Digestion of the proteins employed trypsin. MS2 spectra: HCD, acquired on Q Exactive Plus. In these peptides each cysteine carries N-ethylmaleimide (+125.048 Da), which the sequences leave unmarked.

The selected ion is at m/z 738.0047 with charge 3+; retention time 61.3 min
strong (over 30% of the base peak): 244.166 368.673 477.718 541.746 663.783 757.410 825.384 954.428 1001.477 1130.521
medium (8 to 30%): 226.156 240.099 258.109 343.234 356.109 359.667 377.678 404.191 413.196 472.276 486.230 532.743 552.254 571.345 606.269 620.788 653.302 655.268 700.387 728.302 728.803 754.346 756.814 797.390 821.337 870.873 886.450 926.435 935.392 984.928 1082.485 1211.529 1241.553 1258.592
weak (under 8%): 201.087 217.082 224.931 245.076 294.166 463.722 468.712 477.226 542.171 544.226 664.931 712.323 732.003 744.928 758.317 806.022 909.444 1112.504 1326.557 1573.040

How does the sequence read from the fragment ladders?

Precursor m/z 738.0047, charge 3+, neutral mass 2210.992 Da.

y series | from C-terminus | start H2O + H+ (19.018):
y2 244.166: +225.148 = a gap, perhaps K + P
y3 343.234: +99.068 = V
y4 472.276: +129.042 = E
y5 571.345: +99.069 = V
y6 700.387: +129.042 = E
y7 757.410: +57.023 = G
y8 886.450: +129.040 = E
y9 1001.477: +115.027 = D
y10 1130.521: +129.044 = E
y11 1258.592: +128.071 = Q
Gap between the last y ion and the whole peptide (MH+): 953.41 = an open gap

From a start of one proton (1.007), the b ions read from the N-terminal end:
b2 294.166: +293.159 = a gap, perhaps H + R
b4 552.254: +258.088 = a gap consistent with E + E
b5 653.302: +101.048 = T
b6 754.346: +101.044 = T
b7 825.384: +71.038 = A
b8 954.428: +129.044 = E
b9 1082.485: +128.057 = Q
b10 1211.529: +129.044 = E
b11 1326.557: +115.028 = D

So far the sequence reads (293.159 Da)(258.088 Da)TTAEQEDEGEVEV(225.148 Da), with masses in place of the unread parts.

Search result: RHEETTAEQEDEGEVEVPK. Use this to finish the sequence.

RH weighs 293.160, for the gap of 293.159.
EE weighs 258.085, for the gap of 258.088.
PK weighs 225.148, for the gap of 225.148.
Its calculated mass is 2210.993 Da, and the precursor gives 2210.992.

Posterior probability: 0.99
What each peak is: 244.17: y2; 343.23: y3; 472.28: y4; 571.35: y5; 700.39: y6; 757.41: y7; 886.45: y8; 1001.48: y9; 1130.52: y10; 1258.59: y11; 294.17: b2; 552.25: b4; 653.30: b5; 754.35: b6; 377.68: b6²⁺; 825.38: b7; 413.20: b7²⁺; 954.43: b8; 477.72: b8²⁺; 1082.49: b9; 541.75: b9²⁺; 1211.53: b10; 606.27: b10²⁺; 1326.56: b11; 663.78: b11²⁺; 728.30: b12²⁺; 756.81: b13²⁺; 821.34: b14²⁺; 870.87: b15²⁺; 935.39: b16²⁺; 984.93: b17²⁺; 226.16: y2-H2O; 1112.50: y10-H2O; 1241.55: y11-NH3; 620.79: y11-H2O²⁺; 368.67: b6-H2O²⁺; 404.19: b7-H2O²⁺; 468.71: b8-H2O²⁺; 532.74: b9-H2O²⁺; 655.27: b11-NH3²⁺; 797.39: a7; 926.44: a8; 732.00: precursor-H2O³⁺; 201.09: int(AE); 217.08: int(ED-CO); 240.10: int(EQ-H2O); 245.08: int(ED); 258.11: int(EQ); 728.80: b12²⁺+i